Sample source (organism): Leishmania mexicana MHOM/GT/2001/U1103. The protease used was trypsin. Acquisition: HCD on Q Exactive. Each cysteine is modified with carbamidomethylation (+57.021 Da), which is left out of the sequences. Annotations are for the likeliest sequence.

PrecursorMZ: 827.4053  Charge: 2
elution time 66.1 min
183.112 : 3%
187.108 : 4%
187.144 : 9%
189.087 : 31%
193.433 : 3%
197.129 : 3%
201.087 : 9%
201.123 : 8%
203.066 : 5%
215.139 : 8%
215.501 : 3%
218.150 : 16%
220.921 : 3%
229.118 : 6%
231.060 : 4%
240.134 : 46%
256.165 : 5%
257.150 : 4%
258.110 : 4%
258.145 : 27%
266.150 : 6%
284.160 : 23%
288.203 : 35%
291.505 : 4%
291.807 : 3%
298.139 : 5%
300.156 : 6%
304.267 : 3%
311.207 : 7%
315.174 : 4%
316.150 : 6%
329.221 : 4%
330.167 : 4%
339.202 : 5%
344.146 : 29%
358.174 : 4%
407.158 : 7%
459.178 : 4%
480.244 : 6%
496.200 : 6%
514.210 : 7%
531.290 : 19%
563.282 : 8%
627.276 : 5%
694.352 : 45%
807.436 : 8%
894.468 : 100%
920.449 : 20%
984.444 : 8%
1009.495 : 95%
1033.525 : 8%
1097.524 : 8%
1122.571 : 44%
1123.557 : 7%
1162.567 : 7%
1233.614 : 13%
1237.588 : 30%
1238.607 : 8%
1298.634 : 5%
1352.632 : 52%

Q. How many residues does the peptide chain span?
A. Length: 14 residues.

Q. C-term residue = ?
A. Arginine, R.

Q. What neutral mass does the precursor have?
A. Applying (m/z − 1.00728) × 2 yields 1652.796 Da.

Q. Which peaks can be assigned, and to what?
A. 183.112 [int. SL-H2O] | 187.144 [int. TI-CO] | 189.087 [b2] | 197.129 [int. TI-H2O] | 201.123 [int. SL] | 203.066 [int. DS] | 215.139 [int. TI] | 229.118 [int. ID] | 231.060 [int. DD] | 284.160 [b3-H2O] | 288.203 [y2] | 298.139 [int. IDS-H2O] | 316.150 [int. IDS] | 330.167 [int. TID] | 344.146 [int. IDD] | 407.158 [int. YNE] | 514.210 [b5-H2O] | 531.290 [y4] | 694.352 [y5] | 807.436 [y6] | 894.468 [y7] | 1009.495 [y8] | 1122.571 [y9] | 1352.632 [y11]

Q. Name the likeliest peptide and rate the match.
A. STIDDIDSLYNEIR
Assignment confidence: 99%
Other candidates: none in contention

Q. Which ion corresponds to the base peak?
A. The ion at m/z 894.468 is y7, corresponding to the last 7 residues (SLYNEIR), charge 1+.

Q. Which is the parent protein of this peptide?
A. Uncharacterized protein (LMXM_29_3680, E9B1E2), residues 195 to 208.